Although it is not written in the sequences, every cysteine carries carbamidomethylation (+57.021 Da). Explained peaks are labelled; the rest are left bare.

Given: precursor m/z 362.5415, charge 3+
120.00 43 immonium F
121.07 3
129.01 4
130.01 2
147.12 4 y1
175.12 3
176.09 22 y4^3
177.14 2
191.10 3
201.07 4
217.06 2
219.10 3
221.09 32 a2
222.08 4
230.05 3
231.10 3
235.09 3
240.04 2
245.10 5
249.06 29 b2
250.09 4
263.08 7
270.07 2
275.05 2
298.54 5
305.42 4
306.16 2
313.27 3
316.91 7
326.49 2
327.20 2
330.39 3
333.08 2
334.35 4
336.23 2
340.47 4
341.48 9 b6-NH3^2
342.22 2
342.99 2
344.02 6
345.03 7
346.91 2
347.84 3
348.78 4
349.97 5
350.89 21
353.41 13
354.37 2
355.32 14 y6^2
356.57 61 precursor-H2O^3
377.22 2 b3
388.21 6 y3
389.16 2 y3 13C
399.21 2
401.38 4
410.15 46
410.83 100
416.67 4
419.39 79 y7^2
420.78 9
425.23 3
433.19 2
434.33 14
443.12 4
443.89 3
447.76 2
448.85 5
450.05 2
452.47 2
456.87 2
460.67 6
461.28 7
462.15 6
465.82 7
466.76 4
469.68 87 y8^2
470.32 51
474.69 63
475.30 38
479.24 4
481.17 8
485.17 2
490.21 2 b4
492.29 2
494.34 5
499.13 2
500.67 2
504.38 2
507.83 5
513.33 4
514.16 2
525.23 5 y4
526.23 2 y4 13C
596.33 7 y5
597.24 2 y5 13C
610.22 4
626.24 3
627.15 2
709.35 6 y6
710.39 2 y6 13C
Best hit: FTQLAHLQK
Confidence in the match: very strong
Monoisotopic mass: 1084.6029 Da; Share of listed intensity explained: 41%; Bond coverage: 7 of 8; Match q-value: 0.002

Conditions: Recorded for this sample: run type: standard; material: synthetic tryptic peptide pool. Instrument = Orbitrap Fusion ETD; fragmentation = CID. MS2 resolution: low (0.5 m/z tolerance). These are synthetic peptides, not a digest.